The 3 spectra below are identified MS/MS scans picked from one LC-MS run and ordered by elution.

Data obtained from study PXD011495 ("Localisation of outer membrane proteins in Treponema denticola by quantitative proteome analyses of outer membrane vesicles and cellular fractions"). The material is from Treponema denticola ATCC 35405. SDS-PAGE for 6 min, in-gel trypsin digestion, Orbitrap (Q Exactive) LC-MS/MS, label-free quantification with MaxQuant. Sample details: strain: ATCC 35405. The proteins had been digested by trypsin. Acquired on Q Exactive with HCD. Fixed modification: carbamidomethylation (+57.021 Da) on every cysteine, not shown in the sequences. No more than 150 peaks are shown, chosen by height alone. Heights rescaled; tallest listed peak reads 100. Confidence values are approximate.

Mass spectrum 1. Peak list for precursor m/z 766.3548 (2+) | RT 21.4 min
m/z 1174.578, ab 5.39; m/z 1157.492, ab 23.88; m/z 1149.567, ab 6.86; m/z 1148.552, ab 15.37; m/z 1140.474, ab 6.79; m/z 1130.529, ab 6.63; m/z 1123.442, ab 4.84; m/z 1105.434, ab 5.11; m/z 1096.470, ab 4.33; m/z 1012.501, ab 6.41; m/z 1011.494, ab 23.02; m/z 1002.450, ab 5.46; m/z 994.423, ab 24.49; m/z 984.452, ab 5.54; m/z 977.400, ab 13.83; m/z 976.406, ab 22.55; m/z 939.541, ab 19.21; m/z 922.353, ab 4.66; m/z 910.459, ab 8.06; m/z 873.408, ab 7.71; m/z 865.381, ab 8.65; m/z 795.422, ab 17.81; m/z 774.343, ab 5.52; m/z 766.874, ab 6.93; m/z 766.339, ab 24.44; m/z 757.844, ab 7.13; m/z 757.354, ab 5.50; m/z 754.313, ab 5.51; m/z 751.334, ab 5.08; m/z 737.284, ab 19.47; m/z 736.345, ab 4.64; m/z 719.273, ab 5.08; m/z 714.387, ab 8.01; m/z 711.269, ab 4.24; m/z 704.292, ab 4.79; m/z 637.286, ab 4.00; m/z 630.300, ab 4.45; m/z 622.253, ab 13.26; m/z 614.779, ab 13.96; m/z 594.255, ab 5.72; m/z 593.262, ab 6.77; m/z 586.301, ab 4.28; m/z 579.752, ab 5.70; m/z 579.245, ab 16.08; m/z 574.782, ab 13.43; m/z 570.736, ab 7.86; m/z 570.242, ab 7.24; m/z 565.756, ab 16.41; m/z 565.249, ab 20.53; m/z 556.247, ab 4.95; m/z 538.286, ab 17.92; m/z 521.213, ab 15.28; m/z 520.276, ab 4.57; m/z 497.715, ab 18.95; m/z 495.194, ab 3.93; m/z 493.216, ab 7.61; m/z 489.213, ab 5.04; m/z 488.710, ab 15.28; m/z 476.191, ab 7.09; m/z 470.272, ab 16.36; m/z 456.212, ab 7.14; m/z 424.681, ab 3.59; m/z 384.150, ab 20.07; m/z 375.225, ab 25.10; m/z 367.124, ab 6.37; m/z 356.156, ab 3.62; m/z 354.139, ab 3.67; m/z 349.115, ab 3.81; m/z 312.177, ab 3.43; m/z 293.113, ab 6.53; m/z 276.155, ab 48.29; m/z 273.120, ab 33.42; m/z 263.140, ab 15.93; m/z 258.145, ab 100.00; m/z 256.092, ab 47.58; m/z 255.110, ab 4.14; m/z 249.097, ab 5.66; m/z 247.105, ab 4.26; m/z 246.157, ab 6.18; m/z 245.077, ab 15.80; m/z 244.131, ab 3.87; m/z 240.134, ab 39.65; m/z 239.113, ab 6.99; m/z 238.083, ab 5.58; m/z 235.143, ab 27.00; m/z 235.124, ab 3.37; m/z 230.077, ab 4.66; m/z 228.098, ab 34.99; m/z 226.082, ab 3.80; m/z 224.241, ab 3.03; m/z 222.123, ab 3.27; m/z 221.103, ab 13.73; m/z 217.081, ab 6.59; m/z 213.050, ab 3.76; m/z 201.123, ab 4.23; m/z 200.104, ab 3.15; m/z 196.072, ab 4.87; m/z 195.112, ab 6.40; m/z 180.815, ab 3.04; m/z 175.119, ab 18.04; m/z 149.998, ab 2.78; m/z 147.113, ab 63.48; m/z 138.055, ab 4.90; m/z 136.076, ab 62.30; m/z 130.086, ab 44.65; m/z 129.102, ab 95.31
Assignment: (+26.02)-DNQHTDKEYVEK, fairly confident
Calculated mass: 1530.6951 Da | Error: -0.0 ppm | Protein's organism: Treponema denticola
Assigned peaks:
m/z 129.102: y1-H2O
m/z 130.086: y1-NH3
m/z 136.076: imm(Y)
m/z 147.113: y1
m/z 217.081: int TD
m/z 221.103: int HT-H2O
m/z 228.098: a2
m/z 235.143: int YV-CO
m/z 238.083: b2-H2O
m/z 239.113: int HT
m/z 244.131: int DK
m/z 256.092: b2
m/z 258.145: y2-H2O
m/z 263.140: int YV
m/z 276.155: y2
m/z 293.113: int EY
m/z 354.139: int HTD
m/z 356.156: a3
m/z 367.124: b3-NH3
m/z 375.225: y3
m/z 384.150: b3
m/z 424.681: b7-NH3(2+)
m/z 488.710: b8-H2O(2+)
m/z 489.213: b8-H2O(2+) iso1
m/z 493.216: a4
m/z 497.715: b8(2+)
m/z 520.276: y4-H2O
m/z 521.213: b4
m/z 538.286: y4
m/z 570.242: b9-H2O(2+)
m/z 570.736: b9-NH3(2+)
m/z 574.782: y9(2+)
m/z 579.245: b9(2+)
m/z 622.253: b5
m/z 630.300: y10-NH3(2+)
m/z 719.273: b6-H2O
m/z 737.284: b6
m/z 757.354: prec-H2O(2+)
m/z 757.844: prec-NH3(2+)
m/z 795.422: y6
m/z 865.381: b7
m/z 910.459: y7
m/z 976.406: b8-H2O
m/z 994.423: b8
m/z 1011.494: y8
m/z 1012.501: y8 iso1
m/z 1148.552: y9
m/z 1157.492: b9

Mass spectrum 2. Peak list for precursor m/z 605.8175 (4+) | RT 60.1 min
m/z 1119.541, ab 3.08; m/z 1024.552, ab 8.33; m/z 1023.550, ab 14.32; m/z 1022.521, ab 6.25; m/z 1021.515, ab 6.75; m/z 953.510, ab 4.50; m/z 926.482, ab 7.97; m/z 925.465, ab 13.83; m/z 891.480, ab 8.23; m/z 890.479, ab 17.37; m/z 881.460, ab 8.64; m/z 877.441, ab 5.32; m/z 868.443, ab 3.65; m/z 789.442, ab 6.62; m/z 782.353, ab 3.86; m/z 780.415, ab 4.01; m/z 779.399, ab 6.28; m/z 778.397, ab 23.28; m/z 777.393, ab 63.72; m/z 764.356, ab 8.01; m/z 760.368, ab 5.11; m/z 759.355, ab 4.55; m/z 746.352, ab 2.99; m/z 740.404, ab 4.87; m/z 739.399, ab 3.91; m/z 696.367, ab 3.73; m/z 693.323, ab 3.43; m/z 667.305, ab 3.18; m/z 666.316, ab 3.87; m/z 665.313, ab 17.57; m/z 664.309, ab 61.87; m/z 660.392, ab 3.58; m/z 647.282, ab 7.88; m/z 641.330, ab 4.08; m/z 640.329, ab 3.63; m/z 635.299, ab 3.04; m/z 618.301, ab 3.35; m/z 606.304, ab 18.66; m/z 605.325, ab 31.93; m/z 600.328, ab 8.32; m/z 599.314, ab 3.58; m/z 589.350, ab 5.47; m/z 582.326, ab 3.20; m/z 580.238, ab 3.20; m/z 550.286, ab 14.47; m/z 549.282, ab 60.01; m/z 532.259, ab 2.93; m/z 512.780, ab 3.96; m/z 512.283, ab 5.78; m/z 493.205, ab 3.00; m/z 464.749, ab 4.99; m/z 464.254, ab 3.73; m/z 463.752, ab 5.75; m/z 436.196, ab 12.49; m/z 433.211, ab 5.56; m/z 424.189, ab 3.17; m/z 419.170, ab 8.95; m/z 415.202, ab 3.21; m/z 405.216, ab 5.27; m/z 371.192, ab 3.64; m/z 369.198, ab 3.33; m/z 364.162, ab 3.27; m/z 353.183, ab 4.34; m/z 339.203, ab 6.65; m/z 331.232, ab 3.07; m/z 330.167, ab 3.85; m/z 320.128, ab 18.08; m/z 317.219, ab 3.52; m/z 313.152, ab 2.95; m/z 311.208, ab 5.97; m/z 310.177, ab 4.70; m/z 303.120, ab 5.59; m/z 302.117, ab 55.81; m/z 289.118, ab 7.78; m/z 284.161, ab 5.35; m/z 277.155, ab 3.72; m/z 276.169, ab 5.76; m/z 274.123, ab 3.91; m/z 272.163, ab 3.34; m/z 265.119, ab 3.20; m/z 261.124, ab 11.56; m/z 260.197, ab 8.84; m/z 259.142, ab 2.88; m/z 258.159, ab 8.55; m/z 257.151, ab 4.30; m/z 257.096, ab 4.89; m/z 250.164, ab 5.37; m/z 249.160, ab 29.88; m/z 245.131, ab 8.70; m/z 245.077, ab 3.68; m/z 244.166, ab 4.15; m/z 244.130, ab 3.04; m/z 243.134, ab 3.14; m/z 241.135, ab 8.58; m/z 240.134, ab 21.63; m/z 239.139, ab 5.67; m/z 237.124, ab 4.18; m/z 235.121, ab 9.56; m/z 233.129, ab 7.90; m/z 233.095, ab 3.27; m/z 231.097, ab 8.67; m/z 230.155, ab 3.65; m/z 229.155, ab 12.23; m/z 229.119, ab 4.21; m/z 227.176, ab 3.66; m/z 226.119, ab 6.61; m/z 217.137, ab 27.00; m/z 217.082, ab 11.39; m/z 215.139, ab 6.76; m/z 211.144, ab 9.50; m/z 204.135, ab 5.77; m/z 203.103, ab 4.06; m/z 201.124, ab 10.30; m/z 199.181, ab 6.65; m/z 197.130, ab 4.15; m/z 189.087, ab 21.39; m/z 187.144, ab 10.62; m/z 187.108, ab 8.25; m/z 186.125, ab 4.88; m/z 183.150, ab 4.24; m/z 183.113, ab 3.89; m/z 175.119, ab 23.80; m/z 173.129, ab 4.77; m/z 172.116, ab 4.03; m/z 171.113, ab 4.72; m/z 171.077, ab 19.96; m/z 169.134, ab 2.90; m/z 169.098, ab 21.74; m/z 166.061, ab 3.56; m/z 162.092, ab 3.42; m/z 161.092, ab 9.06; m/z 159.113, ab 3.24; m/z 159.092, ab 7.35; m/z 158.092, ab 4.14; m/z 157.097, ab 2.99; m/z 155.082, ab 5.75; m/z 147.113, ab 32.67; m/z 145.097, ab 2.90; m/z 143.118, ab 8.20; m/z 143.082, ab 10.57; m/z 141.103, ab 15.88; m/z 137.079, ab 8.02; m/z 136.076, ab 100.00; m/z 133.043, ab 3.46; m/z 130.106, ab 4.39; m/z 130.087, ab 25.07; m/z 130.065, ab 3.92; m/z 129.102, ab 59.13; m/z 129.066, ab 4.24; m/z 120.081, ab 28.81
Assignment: LYPAAVKDNPYYPHEESLALK with an M+2 precursor, fairly confident
Calculated mass: 2417.2267 Da | Protein's organism: Treponema denticola
Assigned peaks:
m/z 129.102: y1-H2O
m/z 130.087: y1-NH3
m/z 130.106: y1-H2O iso1
m/z 136.076: imm(Y)
m/z 137.079: imm(Y) iso1
m/z 147.113: y1
m/z 249.160: a2
m/z 250.164: a2 iso1
m/z 259.142: b2-H2O
m/z 260.197: y2
m/z 277.155: b2
m/z 331.232: y3
m/z 463.752: y8(2+)
m/z 464.254: y8(2+) iso1
m/z 512.283: y9(2+)
m/z 512.780: y9(2+) iso1
m/z 660.392: y6
m/z 789.442: y7
m/z 1023.550: y9
m/z 1024.552: y9 iso1

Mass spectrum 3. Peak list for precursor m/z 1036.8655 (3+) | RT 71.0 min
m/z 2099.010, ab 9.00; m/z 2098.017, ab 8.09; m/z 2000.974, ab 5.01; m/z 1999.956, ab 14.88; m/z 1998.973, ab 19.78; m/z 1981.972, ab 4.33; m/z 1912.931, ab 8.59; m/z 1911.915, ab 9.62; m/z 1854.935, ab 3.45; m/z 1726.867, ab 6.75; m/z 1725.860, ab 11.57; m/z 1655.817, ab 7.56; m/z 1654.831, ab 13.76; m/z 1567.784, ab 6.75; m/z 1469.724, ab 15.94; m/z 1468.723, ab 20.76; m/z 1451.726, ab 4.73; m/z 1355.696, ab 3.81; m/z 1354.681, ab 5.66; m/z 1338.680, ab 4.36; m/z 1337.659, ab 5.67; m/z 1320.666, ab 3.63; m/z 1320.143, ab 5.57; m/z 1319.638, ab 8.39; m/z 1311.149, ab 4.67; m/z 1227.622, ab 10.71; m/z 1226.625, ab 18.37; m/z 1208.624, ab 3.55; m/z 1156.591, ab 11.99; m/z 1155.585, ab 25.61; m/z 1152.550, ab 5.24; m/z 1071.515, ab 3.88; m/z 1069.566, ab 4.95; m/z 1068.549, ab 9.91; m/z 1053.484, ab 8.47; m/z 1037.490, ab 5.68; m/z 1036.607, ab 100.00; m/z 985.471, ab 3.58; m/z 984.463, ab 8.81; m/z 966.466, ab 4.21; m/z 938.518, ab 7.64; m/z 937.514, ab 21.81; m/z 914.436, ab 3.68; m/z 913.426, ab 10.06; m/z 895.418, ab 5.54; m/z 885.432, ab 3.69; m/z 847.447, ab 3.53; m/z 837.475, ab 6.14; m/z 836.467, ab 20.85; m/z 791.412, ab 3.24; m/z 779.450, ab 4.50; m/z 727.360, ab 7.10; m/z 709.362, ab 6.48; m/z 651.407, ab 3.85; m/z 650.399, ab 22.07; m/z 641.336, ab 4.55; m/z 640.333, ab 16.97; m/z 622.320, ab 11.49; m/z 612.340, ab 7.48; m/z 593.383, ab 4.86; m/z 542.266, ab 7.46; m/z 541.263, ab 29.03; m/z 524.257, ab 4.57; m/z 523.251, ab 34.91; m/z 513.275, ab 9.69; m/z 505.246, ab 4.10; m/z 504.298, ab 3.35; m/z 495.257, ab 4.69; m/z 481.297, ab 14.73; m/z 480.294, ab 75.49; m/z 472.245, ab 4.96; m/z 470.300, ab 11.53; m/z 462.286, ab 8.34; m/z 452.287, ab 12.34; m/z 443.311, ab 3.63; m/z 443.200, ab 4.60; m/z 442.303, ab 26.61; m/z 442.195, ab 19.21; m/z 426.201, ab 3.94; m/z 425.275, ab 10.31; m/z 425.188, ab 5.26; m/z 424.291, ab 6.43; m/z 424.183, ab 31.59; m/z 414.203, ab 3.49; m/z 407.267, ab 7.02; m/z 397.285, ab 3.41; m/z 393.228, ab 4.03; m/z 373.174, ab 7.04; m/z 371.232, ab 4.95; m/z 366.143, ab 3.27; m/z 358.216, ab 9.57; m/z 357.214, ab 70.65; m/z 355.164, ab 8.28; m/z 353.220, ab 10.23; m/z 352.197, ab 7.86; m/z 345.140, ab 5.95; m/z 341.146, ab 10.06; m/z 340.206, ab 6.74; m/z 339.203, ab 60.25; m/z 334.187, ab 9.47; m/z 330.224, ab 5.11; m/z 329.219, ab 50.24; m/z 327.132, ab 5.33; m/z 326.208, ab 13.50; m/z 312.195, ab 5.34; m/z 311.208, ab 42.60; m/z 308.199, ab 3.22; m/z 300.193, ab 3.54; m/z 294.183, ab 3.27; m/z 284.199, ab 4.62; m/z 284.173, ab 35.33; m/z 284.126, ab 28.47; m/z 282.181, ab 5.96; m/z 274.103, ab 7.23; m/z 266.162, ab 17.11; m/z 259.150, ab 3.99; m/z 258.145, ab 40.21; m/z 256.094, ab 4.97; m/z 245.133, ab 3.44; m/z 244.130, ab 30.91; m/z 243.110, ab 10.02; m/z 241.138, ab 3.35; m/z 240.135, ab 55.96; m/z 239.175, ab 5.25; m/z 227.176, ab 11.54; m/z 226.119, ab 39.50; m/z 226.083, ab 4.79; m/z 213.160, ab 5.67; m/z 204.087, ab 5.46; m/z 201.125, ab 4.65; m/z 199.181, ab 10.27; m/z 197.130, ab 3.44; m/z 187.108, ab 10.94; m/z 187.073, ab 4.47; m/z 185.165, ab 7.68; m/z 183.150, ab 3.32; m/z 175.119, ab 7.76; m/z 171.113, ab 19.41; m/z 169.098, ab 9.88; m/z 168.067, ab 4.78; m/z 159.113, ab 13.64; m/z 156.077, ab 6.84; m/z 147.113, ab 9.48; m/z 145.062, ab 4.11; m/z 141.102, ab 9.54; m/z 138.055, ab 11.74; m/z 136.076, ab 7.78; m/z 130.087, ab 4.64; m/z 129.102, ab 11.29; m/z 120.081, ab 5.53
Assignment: IGSVIPADGTVVSGEASVNQASMTGEGLPVHK with an M+1 precursor, confident
Calculated mass: 3106.5605 Da | Protein's organism: Treponema denticola
Assigned peaks:
m/z 129.102: y1-H2O
m/z 130.087: y1-NH3
m/z 141.102: int PA-CO
m/z 145.062: int GS
m/z 147.113: y1
m/z 159.113: int SV-CO
m/z 169.098: int PA
m/z 171.113: b2
m/z 185.165: int VI-CO
m/z 187.073: int AD
m/z 187.108: int SV
m/z 197.130: int PV
m/z 201.125: int TV
m/z 213.160: int VI
m/z 226.119: int GSV-H2O
m/z 240.135: b3-H2O
m/z 241.138: b3-H2O iso1
m/z 243.110: int NQ
m/z 244.130: int GSV
m/z 245.133: int GSV iso1
m/z 256.094: int DGT-H2O
m/z 258.145: b3
m/z 259.150: b3 iso1
m/z 266.162: y2-H2O
m/z 274.103: int DGT
m/z 282.181: int IPA
m/z 284.126: int PAD
m/z 284.173: y2
m/z 300.193: int SVI
m/z 329.219: a4
m/z 330.224: a4 iso1
m/z 334.187: int PVH
m/z 339.203: b4-H2O
m/z 340.206: b4-H2O iso1
m/z 341.146: int PADG
m/z 345.140: int ADGT
m/z 357.214: b4
m/z 358.216: b4 iso1
m/z 373.174: int DGTV
m/z 442.195: int PADGT
m/z 442.303: a5
m/z 443.200: int PADGT iso1
m/z 443.311: a5 iso1
m/z 452.287: b5-H2O
m/z 462.286: y4-H2O
m/z 470.300: b5
m/z 480.294: y4
m/z 481.297: y4 iso1
m/z 541.263: int PADGTV
m/z 542.266: int PADGTV iso1
m/z 593.383: y5
m/z 650.399: y6
m/z 651.407: y6 iso1
m/z 779.450: y7
m/z 836.467: y8
m/z 837.475: y8 iso1
m/z 937.514: y9
m/z 938.518: y9 iso1
m/z 1068.549: y10
m/z 1155.585: y11
m/z 1156.591: y11 iso1
m/z 1208.624: y12-H2O
m/z 1226.625: y12
m/z 1227.622: y12 iso1
m/z 1311.149: y27-NH3(2+)
m/z 1319.638: y27(2+)
m/z 1320.143: y27(2+) iso1
m/z 1337.659: y13-NH3
m/z 1354.681: y13
m/z 1355.696: y13 iso1
m/z 1451.726: y14-NH3
m/z 1468.723: y14
m/z 1469.724: y14 iso1
m/z 1567.784: y15
m/z 1654.831: y16
m/z 1725.860: y17
m/z 1726.867: y17 iso1
m/z 1854.935: y18
m/z 1911.915: y19
m/z 1912.931: y19 iso1
m/z 1998.973: y20
m/z 2098.017: y21
m/z 2099.010: y21 iso1